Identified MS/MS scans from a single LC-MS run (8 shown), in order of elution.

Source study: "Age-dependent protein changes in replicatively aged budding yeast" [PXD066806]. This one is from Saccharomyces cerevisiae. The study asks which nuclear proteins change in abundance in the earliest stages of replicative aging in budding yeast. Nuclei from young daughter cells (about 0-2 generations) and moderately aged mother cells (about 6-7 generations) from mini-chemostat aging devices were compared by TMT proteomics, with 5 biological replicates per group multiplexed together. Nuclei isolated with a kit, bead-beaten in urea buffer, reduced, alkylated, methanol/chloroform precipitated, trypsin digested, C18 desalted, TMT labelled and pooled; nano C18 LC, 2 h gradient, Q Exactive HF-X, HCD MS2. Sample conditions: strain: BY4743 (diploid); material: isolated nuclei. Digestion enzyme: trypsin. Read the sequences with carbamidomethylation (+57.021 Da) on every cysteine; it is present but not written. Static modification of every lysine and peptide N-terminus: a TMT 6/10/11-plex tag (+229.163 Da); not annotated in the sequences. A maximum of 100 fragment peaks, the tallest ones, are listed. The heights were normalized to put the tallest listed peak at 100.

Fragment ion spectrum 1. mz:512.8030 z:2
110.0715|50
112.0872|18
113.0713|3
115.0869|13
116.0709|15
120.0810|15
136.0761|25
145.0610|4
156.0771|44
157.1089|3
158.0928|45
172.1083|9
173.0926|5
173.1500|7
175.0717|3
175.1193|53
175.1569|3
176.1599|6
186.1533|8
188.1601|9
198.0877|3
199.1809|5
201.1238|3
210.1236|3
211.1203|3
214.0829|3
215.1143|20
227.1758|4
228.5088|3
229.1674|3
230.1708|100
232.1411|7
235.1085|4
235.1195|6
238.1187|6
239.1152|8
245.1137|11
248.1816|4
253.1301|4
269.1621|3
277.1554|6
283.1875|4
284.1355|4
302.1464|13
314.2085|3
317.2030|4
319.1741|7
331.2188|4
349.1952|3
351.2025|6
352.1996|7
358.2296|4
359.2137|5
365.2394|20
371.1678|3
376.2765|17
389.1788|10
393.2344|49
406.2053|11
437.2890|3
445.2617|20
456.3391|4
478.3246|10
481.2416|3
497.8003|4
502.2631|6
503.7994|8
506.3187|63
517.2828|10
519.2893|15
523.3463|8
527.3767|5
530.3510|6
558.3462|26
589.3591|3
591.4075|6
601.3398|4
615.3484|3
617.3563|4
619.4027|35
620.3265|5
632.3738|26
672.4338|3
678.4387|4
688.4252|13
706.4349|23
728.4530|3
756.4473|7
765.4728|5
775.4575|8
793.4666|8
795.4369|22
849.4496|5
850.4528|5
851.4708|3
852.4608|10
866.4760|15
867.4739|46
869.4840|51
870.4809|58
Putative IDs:
* YLLSSGR: confident
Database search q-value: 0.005
Peak assignments:
112.0872 imm. R-NH3
136.0761 imm. Y
157.1089 y1-H2O
158.0928 y1-NH3
175.1193 y1
215.1143 y2-NH3
230.1708 intact tag
232.1411 y2
302.1464 y3-NH3
314.2085 internal LLS
319.1741 y3
365.2394 a1
389.1788 y4-NH3
393.2344 b1
406.2053 y4
478.3246 a2
502.2631 y5-NH3
503.7994 precursor-H2O++
506.3187 b2
519.2893 y5
591.4075 a3
615.3484 y6-NH3
619.4027 b3
632.3738 y6
678.4387 a4
688.4252 b4-H2O
706.4349 b4
765.4728 a5
775.4575 b5-H2O
793.4666 b5

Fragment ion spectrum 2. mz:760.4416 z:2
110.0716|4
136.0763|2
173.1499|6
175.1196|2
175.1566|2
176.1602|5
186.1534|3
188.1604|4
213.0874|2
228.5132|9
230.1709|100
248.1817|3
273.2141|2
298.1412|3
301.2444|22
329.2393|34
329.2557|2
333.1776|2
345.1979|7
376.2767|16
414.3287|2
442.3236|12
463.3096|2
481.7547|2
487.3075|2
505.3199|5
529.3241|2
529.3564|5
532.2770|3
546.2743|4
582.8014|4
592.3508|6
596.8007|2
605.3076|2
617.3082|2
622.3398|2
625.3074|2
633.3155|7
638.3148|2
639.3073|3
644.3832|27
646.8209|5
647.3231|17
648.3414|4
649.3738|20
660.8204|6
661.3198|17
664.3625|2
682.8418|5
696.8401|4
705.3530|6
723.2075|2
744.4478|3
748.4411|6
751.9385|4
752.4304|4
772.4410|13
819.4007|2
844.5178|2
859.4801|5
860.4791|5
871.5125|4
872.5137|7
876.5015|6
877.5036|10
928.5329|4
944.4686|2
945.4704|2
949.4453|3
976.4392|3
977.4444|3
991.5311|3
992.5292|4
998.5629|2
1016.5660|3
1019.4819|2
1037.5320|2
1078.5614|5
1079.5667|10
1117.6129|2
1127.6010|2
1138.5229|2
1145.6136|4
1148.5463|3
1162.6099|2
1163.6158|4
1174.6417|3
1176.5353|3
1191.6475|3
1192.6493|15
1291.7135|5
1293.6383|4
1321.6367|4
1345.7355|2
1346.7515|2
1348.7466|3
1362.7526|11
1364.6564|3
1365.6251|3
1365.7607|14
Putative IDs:
* VLSDQVGSEK: confident
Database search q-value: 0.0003
Peak assignments:
230.1709 intact tag
301.2444 a1
329.2393 b1
376.2767 y1
414.3287 a2
442.3236 b2
487.3075 y2-H2O
505.3199 y2
529.3564 b3
592.3508 y3
644.3832 b4
649.3738 y4
744.4478 a5
748.4411 y5
772.4410 b5
859.4801 y6-NH3
871.5125 b6
876.5015 y6
928.5329 b7
991.5311 y7
1078.5614 y8
1191.6475 y9

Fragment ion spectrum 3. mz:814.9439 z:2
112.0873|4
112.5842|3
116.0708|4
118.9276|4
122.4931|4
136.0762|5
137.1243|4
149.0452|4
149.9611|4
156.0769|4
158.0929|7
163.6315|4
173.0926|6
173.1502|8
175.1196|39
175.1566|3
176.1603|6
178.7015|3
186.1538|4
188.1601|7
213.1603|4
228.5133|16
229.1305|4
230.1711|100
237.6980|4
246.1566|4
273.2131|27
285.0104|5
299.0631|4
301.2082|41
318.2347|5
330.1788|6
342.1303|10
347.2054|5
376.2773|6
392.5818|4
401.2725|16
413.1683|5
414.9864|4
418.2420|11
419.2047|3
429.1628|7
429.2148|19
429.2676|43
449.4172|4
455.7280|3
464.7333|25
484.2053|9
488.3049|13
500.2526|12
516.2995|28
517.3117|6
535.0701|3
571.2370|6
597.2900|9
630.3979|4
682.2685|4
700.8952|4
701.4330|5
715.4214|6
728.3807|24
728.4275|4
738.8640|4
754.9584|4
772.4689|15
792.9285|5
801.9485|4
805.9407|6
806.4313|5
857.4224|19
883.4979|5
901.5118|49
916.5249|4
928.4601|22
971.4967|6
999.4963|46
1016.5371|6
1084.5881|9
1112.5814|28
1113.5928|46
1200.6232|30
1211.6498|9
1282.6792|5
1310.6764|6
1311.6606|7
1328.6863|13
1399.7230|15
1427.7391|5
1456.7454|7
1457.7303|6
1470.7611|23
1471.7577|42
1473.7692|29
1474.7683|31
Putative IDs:
* AQSPDEAALVATAR: confident
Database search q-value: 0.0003
Peak assignments:
112.0873 imm. R-NH3
158.0929 y1-NH3
173.0926 internal AT
175.1196 y1
213.1603 internal LV
229.1305 y2-NH3
230.1711 intact tag
246.1566 y2
273.2131 a1
301.2082 b1
330.1788 y3-NH3
342.1303 internal PDE
347.2054 y3
401.2725 a2
413.1683 internal PDEA
418.2420 y4
429.1628 internal SPDE
429.2676 b2
484.2053 internal PDEAA
488.3049 a3
516.2995 b3
517.3117 y5
597.2900 internal PDEAAL
630.3979 y6
701.4330 y7
728.3807 b5
772.4689 y8
805.9407 precursor-H2O++
806.4313 precursor-NH3++
857.4224 b6
883.4979 y9-H2O
901.5118 y9
928.4601 b7
971.4967 a8
999.4963 b8
1016.5371 y10
1084.5881 a9
1112.5814 b9
1113.5928 y11
1200.6232 y12
1211.6498 b10
1282.6792 b11
1310.6764 y13-H2O
1311.6606 y13-NH3
1328.6863 y13

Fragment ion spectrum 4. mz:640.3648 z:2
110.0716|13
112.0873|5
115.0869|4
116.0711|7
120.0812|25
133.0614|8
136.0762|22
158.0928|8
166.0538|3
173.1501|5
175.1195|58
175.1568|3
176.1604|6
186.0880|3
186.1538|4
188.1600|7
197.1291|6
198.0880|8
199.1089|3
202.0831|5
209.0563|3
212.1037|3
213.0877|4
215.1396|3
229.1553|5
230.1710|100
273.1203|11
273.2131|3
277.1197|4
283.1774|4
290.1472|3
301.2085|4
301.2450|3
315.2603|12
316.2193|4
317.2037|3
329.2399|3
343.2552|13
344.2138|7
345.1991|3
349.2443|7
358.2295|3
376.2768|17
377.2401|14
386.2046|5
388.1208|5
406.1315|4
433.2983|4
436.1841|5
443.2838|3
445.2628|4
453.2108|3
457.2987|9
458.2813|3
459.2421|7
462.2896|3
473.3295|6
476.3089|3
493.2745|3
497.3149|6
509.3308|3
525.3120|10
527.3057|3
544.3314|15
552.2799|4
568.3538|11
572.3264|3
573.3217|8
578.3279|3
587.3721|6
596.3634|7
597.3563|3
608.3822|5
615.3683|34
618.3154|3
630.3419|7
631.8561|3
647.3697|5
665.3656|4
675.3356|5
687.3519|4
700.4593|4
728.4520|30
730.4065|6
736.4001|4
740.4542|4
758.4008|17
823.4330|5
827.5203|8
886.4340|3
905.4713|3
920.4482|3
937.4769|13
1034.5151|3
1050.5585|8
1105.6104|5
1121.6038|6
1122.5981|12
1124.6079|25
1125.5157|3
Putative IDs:
* LNSAIVYDR: confident
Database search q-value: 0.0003
Peak assignments:
112.0873 imm. R-NH3
136.0762 imm. Y
158.0928 y1-NH3
175.1195 y1
230.1710 intact tag
273.1203 y2-NH3
290.1472 y2
315.2603 a1
343.2552 b1
386.2046 internal NSAI
436.1841 y3-NH3
453.2108 y3
457.2987 b2
527.3057 b3-NH3
544.3314 b3
552.2799 y4
587.3721 a4
597.3563 b4-H2O
615.3683 b4
631.8561 precursor-NH3++
665.3656 y5
700.4593 a5
728.4520 b5
736.4001 y6
823.4330 y7
827.5203 b6
920.4482 y8-NH3
937.4769 y8
1105.6104 b8

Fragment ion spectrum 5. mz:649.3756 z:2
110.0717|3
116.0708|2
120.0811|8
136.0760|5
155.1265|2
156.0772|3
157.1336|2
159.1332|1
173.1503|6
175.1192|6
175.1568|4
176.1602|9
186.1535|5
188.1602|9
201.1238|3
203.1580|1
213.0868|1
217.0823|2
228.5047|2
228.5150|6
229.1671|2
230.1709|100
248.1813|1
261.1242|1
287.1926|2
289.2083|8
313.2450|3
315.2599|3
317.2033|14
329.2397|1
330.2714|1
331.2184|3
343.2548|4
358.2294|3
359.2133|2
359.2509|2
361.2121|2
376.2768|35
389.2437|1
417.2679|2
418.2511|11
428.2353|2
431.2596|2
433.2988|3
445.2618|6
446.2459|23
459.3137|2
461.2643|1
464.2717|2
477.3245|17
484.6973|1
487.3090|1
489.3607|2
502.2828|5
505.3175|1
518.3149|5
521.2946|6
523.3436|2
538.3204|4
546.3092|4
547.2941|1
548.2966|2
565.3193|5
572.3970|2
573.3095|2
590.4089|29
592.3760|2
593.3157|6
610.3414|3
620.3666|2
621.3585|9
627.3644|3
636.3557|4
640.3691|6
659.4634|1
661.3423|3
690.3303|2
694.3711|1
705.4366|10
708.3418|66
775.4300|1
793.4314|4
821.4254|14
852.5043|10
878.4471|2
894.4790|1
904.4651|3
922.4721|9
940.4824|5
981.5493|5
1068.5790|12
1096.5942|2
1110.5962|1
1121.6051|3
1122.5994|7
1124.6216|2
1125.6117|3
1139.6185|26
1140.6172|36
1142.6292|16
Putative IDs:
* SEFDLTK: confident
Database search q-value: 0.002
Peak assignments:
120.0811 imm. F
230.1709 intact tag
289.2083 a1
317.2033 b1
359.2509 y1-NH3
376.2768 y1
418.2511 a2
428.2353 b2-H2O
446.2459 b2
459.3137 y2-H2O
477.3245 y2
565.3193 a3
572.3970 y3-H2O
590.4089 y3
593.3157 b3
640.3691 precursor-H2O++
690.3303 b4-H2O
705.4366 y4
708.3418 b4
793.4314 a5
821.4254 b5
852.5043 y5
894.4790 a6
904.4651 b6-H2O
922.4721 b6
981.5493 y6

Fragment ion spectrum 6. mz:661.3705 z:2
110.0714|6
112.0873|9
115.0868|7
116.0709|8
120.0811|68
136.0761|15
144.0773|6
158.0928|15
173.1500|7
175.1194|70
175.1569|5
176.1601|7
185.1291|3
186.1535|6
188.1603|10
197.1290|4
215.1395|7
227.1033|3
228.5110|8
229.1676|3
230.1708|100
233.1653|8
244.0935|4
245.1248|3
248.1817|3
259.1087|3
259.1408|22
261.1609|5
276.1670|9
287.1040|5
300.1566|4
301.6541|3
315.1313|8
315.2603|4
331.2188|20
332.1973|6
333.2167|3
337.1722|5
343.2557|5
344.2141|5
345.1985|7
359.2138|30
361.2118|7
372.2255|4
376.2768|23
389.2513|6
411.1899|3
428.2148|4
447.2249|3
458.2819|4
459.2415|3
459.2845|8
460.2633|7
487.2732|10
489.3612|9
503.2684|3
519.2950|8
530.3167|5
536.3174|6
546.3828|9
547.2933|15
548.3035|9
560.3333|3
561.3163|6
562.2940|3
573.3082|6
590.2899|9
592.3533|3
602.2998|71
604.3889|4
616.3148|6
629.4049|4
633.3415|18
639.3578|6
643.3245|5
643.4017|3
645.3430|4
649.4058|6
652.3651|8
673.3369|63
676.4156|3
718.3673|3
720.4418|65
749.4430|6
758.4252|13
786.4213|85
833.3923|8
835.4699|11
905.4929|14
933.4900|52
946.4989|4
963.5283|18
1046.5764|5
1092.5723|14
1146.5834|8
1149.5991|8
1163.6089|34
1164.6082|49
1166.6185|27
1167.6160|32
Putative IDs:
* EQDALFITR: confident
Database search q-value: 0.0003
Peak assignments:
112.0873 imm. R-NH3
120.0811 imm. F
158.0928 y1-NH3
175.1194 y1
185.1291 internal AL
197.1290 internal IT-H2O
215.1395 internal IT
230.1708 intact tag
233.1653 internal LF-CO
244.0935 internal QD
259.1408 y2-NH3
261.1609 internal LF
276.1670 y2
300.1566 internal DAL
315.1313 internal QDA
331.2188 a1
332.1973 internal ALF
359.2138 b1
372.2255 y3-NH3
389.2513 y3
428.2148 internal QDAL
447.2249 internal DALF
487.2732 b2
519.2950 y4-NH3
536.3174 y4
602.2998 b3
645.3430 a4
649.4058 y5
652.3651 precursor-H2O++
673.3369 b4
720.4418 y6
758.4252 a5
786.4213 b5
835.4699 y7
905.4929 a6
933.4900 b6
946.4989 y8-NH3
963.5283 y8
1046.5764 b7

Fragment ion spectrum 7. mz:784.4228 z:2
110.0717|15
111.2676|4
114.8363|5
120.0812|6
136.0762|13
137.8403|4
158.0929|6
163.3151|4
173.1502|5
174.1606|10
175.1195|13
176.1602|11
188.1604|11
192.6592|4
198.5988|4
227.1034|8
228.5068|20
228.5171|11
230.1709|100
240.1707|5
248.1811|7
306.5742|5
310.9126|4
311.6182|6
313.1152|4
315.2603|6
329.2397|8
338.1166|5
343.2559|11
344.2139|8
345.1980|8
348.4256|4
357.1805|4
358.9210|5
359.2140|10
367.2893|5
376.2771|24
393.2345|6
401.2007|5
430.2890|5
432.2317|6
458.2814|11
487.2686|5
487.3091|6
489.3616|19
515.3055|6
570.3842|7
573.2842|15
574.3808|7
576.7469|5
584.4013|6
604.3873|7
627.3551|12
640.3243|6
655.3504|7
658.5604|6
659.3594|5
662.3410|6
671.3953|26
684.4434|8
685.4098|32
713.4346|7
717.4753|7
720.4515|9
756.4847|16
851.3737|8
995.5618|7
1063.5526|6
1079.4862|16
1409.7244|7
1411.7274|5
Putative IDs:
* NNDYDLDLK: confident
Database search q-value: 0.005
Peak assignments:
136.0762 imm. Y
230.1709 intact tag
344.2139 b1
376.2771 y1
489.3616 y2
573.2842 b3
604.3873 y3
717.4753 y4
851.3737 b5
995.5618 y6
1079.4862 b7

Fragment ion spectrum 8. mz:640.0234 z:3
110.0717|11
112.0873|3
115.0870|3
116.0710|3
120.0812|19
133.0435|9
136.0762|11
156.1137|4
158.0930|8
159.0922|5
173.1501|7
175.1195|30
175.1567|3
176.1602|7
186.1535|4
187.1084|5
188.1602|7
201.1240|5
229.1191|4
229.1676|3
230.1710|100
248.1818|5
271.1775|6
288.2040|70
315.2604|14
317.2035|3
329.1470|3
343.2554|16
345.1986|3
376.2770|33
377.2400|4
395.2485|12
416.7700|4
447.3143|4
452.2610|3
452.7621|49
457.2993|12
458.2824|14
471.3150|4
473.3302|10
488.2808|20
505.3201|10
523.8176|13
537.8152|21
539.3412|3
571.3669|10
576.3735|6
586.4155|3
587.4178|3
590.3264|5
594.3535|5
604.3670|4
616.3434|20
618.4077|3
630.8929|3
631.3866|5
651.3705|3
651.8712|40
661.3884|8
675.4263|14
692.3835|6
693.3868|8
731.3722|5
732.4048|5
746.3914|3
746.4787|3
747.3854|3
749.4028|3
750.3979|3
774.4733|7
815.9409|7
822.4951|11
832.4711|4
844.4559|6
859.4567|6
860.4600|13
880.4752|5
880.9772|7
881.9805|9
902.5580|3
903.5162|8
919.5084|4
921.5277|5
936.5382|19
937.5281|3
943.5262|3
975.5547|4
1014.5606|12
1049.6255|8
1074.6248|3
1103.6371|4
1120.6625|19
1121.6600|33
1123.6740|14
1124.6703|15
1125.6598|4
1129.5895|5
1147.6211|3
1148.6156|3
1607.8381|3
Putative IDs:
* SKDDAVIDVNDLR: confident
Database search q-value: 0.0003
Peak assignments:
112.0873 imm. R-NH3
158.0930 y1-NH3
175.1195 y1
230.1710 intact tag
271.1775 y2-NH3
288.2040 y2
317.2035 b1
329.1470 internal DVN
395.2485 b3++
452.7621 b4++
488.2808 b5++
537.8152 b6++
594.3535 b7++
616.3434 y5
651.8712 b8++
731.3722 y6
815.9409 b11++
844.4559 y7
943.5262 y8
975.5547 b5
1014.5606 y9
1074.6248 b6
1129.5895 y10